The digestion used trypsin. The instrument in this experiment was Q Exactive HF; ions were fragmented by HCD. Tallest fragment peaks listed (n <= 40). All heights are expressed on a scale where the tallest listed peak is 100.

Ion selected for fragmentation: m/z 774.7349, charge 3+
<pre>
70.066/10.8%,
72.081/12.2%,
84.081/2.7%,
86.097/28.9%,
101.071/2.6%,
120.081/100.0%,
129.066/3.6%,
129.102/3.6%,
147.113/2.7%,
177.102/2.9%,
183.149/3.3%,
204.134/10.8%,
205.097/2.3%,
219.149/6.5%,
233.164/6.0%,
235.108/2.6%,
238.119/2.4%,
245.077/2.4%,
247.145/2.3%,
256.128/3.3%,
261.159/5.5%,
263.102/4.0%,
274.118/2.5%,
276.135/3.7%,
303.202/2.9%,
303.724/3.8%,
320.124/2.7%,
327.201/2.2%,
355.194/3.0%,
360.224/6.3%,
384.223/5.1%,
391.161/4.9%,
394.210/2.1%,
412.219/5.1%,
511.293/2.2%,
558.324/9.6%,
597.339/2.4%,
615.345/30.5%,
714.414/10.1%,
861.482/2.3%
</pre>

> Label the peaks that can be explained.
| m/z | ion |
|---|---|
| 120.08 | immonium F |
| 615.35 | y7 |
| 86.10 | immonium L/I |
| 72.08 | immonium V |
| 204.13 | y2 |
| 70.07 | immonium P |
| 714.41 | y8 |
| 558.32 | y6 |
| 219.15 | FV-CO internal |
| 360.22 | y4 |
| 233.16 | FL-CO internal |
| 261.16 | FL internal |
| 412.22 | PTGVG internal |
| 391.16 | b4 |
| 263.10 | FD internal |
| 276.14 | b3 |
| 129.10 | y1-H2O |
| 129.07 | b2 |
| 256.13 | GPT internal |
| 177.10 | GF-CO internal |
| 303.20 | y3 |
| 320.12 | GFD internal |
| 147.11 | y1 |
| 84.08 | immonium K-NH3 |
| 101.07 | a2 |
| 235.11 | SF internal |
| 245.08 | DE internal |
| 597.34 | y7-H2O |
| 238.12 | GPT-H2O internal |
| 861.48 | y9 |
| 205.10 | GF internal |
| 247.15 | FV internal |

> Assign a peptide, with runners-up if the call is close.
AGFDEGNRPIGSFLFVGPTGVGK
Estimated confidence: 0.99

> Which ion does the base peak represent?
The ion observed at m/z 120.081 is immonium F. It represents the immonium ion of phenylalanine.

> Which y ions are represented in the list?
y1, y2, y3, y4, y6, y7, y8 and y9.